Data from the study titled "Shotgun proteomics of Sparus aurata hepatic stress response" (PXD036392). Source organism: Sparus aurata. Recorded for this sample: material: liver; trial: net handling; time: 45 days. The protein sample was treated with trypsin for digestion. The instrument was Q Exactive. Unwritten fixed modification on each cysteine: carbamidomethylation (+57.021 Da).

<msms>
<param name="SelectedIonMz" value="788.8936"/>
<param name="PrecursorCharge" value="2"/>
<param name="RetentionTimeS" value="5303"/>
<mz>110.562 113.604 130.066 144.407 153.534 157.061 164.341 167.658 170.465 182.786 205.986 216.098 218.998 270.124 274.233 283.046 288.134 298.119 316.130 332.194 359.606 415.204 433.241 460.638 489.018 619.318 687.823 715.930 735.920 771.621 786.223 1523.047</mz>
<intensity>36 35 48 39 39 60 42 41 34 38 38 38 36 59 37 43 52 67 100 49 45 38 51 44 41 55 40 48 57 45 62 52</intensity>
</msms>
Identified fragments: y3 332.194, y4 433.241, y5 619.318, b2 316.130, b2-18 298.119, a2 288.134
Likeliest peptide: EWVSQATGVWTANK
Probability correct: 90%
PTMs: none
Elemental formula: C71H105N19O22
Theoretical neutral mass: 1575.7682 Da
Explained intensity: 25%
Protein's organism: Sparus aurata
Neutral mass: 1575.773 Da
Residues the ladder does not order: E1-W2, V3-V9, A12-K14